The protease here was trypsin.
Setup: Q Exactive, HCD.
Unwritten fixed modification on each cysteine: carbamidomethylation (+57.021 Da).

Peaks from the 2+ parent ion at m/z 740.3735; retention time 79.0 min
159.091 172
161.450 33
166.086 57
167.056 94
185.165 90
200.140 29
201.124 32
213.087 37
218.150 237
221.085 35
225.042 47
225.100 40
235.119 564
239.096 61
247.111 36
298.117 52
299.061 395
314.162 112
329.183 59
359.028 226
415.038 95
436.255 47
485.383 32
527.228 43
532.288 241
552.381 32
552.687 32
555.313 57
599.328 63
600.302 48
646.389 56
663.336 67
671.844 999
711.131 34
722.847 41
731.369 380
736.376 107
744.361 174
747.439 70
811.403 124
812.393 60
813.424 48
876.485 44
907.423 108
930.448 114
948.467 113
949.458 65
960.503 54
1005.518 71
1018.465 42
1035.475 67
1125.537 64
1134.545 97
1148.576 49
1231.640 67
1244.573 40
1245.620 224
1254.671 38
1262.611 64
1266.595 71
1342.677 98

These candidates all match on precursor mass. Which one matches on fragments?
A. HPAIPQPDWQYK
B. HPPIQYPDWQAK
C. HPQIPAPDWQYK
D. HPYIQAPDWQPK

Answer: B, HPPIQYPDWQAK. For the b and y ions, the match counts are 4 for A, 14 for B, 5 for C and 4 for D.

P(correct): 99%
Explained peaks: 159.091 = immonium W | 200.140 = y_2-H2O | 201.124 = y_2-NH3 | 213.087 = internal-PD | 218.150 = y_2 | 235.119 = b_2 | 314.162 = b_3-H2O | 329.183 = y_3-NH3 | 436.255 = internal-PPIQ | 527.228 = internal-PDWQ | 532.288 = y_4 | 555.313 = b_5-H2O | 663.336 = y_11-NH3^2 | 671.844 = y_11^2 | 731.369 = precursor-H2O^2 | 736.376 = b_6 | 744.361 = y_6 | 907.423 = y_7 | 930.448 = b_8-H2O | 948.467 = b_8 | 1018.465 = y_8-NH3 | 1035.475 = y_8 | 1134.545 = b_9 | 1148.576 = y_9 | 1244.573 = b_10-H2O | 1245.620 = y_10 | 1262.611 = b_10 | 1342.677 = y_11